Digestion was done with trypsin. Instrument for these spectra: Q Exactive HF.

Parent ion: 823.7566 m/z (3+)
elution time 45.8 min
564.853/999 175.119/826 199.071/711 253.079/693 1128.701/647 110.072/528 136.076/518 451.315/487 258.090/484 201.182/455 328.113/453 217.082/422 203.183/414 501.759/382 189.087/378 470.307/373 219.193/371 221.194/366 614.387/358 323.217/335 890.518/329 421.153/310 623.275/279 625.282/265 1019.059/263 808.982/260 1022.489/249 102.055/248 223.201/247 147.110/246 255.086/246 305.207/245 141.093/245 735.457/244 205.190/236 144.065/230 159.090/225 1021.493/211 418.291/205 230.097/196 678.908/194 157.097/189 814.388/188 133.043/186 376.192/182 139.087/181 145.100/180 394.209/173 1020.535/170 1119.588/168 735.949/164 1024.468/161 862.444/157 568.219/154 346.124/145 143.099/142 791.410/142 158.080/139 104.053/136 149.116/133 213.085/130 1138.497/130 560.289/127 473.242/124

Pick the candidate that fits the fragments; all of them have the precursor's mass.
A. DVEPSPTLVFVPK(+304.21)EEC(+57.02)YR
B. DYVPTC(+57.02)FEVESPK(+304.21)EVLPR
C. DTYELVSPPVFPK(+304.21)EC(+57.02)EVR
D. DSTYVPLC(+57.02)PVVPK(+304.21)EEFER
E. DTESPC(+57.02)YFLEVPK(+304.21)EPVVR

E, namely DTESPC(+57.02)YFLEVPK(+304.21)EPVVR. b and y ions with a match: 2 for A, 1 for B, 2 for C, 1 for D and 12 for E.

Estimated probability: 0.99
Peak labels:
y7²⁺	564.853
y1	175.119
b2-H2O	199.071
y7	1128.701
imm. Y	136.076
b3-H2O	328.113
b2	217.082
a2	189.087
y4	470.307
y8²⁺	614.387
y12²⁺	890.518
PC(+57.02)Y internal	421.153
y14²⁺	1019.059
y11²⁺	808.982
imm. E	102.055
y10²⁺	735.457
y9²⁺	678.908
imm. C(cam)	133.043
PC(+57.02)YF internal	568.219
b3	346.124